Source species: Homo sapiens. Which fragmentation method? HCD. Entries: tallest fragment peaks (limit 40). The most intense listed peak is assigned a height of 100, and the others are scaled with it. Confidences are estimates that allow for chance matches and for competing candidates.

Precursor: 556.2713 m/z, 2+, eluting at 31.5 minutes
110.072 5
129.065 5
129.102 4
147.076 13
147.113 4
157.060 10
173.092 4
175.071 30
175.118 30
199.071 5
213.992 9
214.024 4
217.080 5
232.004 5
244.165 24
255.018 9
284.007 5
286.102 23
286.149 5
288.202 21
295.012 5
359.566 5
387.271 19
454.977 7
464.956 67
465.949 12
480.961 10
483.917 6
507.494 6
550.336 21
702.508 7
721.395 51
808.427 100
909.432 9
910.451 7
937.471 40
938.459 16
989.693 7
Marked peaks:
  175.118 y1
  288.202 y2
  387.271 y3
  550.336 y4
  721.395 y6
  808.427 y7
  937.471 y8
  175.071 b2
  157.060 b2-H2O
  286.102 b3-H2O
  147.076 a2
  199.071 int SE-H2O
  217.080 int SE
Proposed peptide: SSESGNYVIR (firm, 99%)
Modifications: none
Chemical formula: C46H74N14O18
Calculated monoisotopic mass: 1110.5306 Da
Mass error: -2.3 ppm
Backbone bonds with an ion: 7 of 9
Protein's organism: Homo sapiens
Stretches of unproven order: G5-N6